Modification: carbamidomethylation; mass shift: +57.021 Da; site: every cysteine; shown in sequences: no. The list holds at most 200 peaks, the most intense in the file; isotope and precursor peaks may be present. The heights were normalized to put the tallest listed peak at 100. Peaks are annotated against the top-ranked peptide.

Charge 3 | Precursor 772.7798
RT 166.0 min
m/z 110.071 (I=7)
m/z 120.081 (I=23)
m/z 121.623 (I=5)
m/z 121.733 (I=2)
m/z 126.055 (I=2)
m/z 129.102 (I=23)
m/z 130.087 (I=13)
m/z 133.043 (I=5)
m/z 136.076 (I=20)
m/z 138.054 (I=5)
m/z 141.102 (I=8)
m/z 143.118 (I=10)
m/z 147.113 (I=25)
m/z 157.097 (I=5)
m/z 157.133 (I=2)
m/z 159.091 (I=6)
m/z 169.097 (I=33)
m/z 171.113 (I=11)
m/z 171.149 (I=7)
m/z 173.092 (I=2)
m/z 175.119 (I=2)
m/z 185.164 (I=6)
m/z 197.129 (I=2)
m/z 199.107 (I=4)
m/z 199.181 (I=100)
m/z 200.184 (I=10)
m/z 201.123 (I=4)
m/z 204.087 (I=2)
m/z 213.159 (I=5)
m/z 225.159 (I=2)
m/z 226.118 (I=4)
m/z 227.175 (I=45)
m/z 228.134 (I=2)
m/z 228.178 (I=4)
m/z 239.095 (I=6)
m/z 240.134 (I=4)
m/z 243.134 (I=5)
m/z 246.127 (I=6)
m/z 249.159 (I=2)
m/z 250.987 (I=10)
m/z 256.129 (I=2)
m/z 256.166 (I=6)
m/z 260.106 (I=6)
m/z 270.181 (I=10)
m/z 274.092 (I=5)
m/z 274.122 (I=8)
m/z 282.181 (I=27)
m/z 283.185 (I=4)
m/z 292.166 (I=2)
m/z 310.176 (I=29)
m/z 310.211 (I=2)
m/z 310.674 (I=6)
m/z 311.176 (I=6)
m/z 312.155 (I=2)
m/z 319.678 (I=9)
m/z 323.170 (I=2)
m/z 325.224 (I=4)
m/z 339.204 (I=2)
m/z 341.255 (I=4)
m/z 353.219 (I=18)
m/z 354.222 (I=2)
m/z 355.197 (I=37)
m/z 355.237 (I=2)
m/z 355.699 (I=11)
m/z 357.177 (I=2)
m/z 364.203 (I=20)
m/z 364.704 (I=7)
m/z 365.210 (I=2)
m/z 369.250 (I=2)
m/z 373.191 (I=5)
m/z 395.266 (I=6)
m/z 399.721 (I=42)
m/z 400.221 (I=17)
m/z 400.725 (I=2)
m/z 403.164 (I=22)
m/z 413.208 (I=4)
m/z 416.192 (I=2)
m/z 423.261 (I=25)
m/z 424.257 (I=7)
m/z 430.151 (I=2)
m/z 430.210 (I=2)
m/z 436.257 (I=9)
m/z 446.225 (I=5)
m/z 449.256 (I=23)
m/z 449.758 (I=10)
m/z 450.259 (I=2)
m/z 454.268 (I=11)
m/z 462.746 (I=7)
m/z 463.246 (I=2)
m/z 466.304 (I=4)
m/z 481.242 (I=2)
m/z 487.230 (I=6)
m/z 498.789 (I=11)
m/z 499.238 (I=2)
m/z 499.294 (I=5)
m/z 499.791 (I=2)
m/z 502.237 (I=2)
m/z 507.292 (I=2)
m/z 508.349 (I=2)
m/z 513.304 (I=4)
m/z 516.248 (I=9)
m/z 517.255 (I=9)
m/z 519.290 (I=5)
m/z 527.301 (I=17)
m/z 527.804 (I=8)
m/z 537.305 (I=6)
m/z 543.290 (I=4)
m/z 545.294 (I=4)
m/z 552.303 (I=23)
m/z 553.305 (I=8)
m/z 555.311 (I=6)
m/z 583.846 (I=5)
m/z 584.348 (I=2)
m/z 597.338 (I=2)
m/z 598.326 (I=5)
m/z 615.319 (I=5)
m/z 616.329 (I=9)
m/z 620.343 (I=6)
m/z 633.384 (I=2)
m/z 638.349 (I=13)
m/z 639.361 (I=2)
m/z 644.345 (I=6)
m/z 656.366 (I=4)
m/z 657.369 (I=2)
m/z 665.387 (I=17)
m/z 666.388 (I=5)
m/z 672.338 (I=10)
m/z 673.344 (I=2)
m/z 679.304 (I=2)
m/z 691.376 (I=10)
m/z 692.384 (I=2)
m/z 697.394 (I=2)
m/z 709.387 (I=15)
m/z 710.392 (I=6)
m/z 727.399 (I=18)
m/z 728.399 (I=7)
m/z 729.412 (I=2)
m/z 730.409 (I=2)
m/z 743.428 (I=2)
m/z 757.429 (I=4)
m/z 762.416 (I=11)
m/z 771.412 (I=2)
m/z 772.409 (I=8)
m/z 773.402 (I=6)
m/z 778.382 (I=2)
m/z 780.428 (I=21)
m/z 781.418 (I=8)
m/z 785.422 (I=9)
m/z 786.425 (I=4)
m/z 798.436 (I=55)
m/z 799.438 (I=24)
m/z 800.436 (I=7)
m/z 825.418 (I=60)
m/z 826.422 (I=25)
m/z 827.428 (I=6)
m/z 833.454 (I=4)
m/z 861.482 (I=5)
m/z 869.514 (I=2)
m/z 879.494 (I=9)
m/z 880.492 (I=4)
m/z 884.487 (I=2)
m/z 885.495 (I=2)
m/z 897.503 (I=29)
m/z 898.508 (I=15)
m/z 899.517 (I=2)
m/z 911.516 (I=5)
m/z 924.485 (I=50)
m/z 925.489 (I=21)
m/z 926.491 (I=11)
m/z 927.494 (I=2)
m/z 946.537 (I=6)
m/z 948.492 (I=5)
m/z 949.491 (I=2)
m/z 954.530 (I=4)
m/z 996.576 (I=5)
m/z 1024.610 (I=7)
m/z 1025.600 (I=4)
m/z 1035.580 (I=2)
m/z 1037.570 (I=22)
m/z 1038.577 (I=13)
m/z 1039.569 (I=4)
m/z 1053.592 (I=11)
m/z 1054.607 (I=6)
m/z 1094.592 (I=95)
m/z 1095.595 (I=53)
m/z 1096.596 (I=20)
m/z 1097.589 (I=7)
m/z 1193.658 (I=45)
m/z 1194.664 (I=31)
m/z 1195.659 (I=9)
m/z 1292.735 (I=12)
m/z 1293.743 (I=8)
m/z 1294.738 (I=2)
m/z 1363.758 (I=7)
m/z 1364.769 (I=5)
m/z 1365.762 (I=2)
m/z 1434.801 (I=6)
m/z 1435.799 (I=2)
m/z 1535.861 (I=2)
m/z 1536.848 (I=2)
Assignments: [(129.102, "y1-18"), (130.087, "y1-17"), (133.043, "immonium C(cam)"), (136.076, "immonium Y"), (141.102, "int. PA-28"), (143.118, "int. AV-28"), (147.113, "y1"), (157.097, "int. VG"), (169.097, "int. PA"), (171.113, "int. AV"), (173.092, "int. AT"), (185.164, "int. LV-28"), (199.181, "a2"), (200.184, "a2 iso1"), (213.159, "int. LV"), (227.175, "b2"), (228.178, "b2 iso1"), (243.134, "int. LE"), (246.127, "int. CL-28"), (256.166, "int. AIA"), (260.106, "int. VC"), (270.181, "int. AVV"), (274.122, "int. CL"), (282.181, "int. IPA"), (283.185, "int. IPA iso1"), (292.166, "y2-18"), (310.176, "y2"), (311.176, "y2 iso1"), (353.219, "int. PAIA"), (354.222, "int. PAIA iso1"), (369.250, "int. VVGL"), (373.191, "int. LVC"), (395.266, "b4"), (403.164, "int. CLE"), (413.208, "y6^2"), (423.261, "y3"), (430.210, "int. GLVC"), (454.268, "int. PAIAT"), (462.746, "y7^2"), (463.246, "y7^2 iso1"), (502.237, "int. VCLE"), (508.349, "b5"), (516.248, "int. CLEL"), (519.290, "y8^2"), (552.303, "y4"), (553.305, "y4 iso1"), (555.311, "int. PAIATT"), (597.338, "y10^2"), (638.349, "y11-17^2"), (665.387, "y5"), (666.388, "y5 iso1"), (697.394, "y20^3"), (709.387, "y13-17^2"), (825.418, "y6"), (826.422, "y6 iso1"), (827.428, "y6 iso2"), (924.485, "y7"), (925.489, "y7 iso1"), (926.491, "y7 iso2"), (927.494, "y7 iso3"), (1024.610, "b11"), (1037.570, "y8"), (1038.577, "y8 iso1"), (1094.592, "y9"), (1095.595, "y9 iso1"), (1096.596, "y9 iso2"), (1193.658, "y10"), (1194.664, "y10 iso1"), (1195.659, "y10 iso2"), (1292.735, "y11"), (1293.743, "y11 iso1"), (1294.738, "y11 iso2"), (1363.758, "y12"), (1364.769, "y12 iso1"), (1365.762, "y12 iso2"), (1434.801, "y13"), (1435.799, "y13 iso1"), (1535.861, "y14")]
Candidate: IIPAIATTTAAVVGLVCLELYK
Certainty: 99%
Monoisotopic mass: 2315.3174 Da | Precursor error: +0.1 ppm | Share of listed intensity explained: 58% | Cleavages seen: 17 of 21 | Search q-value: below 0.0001 | From protein: Ubiquitin-like modifier-activating enzyme 1 (UBA1, P22314) | Organism: Homo sapiens | Precursor neutral mass: 2315.318 Da | Stretches of unproven order: P3-A4, A6-T8

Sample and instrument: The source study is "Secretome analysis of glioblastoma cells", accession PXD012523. Biological source: Homo sapiens. Protease for the digest: trypsin. Spectra from Q Exactive, fragmentation method HCD.